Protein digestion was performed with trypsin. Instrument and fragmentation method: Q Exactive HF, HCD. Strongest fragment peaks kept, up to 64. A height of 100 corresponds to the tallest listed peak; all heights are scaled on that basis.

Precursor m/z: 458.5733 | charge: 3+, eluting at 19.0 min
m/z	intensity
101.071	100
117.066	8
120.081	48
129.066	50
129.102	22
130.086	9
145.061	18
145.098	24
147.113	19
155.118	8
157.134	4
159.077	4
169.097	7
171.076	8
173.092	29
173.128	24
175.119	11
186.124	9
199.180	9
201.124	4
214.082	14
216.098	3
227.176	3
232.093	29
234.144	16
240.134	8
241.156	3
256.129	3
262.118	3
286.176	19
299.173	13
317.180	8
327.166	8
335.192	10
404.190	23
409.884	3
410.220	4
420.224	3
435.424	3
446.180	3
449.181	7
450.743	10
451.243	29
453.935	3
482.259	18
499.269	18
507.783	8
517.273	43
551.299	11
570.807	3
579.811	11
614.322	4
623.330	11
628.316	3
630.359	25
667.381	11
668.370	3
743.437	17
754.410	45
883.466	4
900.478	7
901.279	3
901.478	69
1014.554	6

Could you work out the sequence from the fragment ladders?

Neutral precursor mass: 1372.698 Da, from m/z 458.5733 at charge 3+.

y series, C-terminal end first, starting from the mass of water plus a proton (19.018):
y1 147.113: +128.095 = K
y2 234.144: +87.031 = S
y3 335.192: +101.048 = T
y4 482.259: +147.067 = F
y5 667.381: +185.122 = K(+57.02)
y6 754.410: +87.029 = S
y7 901.478: +147.068 = F
y8 1014.554: +113.076 = L/I
From the last y ion to the intact peptide (MH+): 359.15 = an open gap

Starting from a proton (1.007), the b series reads from the N-terminus:
b ion 129.066: +128.059 = possibly Q, or A + G
b ion 216.098: +87.032 = S

Between the cleavages of b 216.098 and y 1014.554, by the precursor mass: 144.06 = possibly G + S

These steps get as far as [128.059]S[144.06]LFSK(+57.02)FTSK, leaving the gaps open. Mass does not tell L from I, so L stands for either.

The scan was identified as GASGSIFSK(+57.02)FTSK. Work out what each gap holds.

128.059: GA, 128.059 by calculation
144.06: GS, 144.053 by calculation
Calculated mass 1372.699 Da; observed 1372.698 Da.

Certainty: 90%
Interpreted peaks: {"a2": 101.071, "SG-28 internal": 117.066, "imm(F)": 120.081, "b2": 129.066, "y1-18": 129.102, "y1-17": 130.086, "SG internal": 145.061, "y1": 147.113, "AS internal": 159.077, "SI-28 internal": 173.128, "SI internal": 201.124, "SGS-18 internal": 214.082, "b3": 216.098, "SGS internal": 232.093, "y2": 234.144, "y3-18": 317.180, "y3": 335.192, "FSK(+57.02) internal": 420.224, "y7^2": 451.243, "y4": 482.259, "y8-17^2": 499.269, "y8^2": 507.783, "y9^2": 551.299, "y10-18^2": 570.807, "y10^2": 579.811, "y11-18^2": 614.322, "y11^2": 623.330, "y5": 667.381, "y6": 754.410, "y7-18": 883.466, "y7": 901.478, "y8": 1014.554}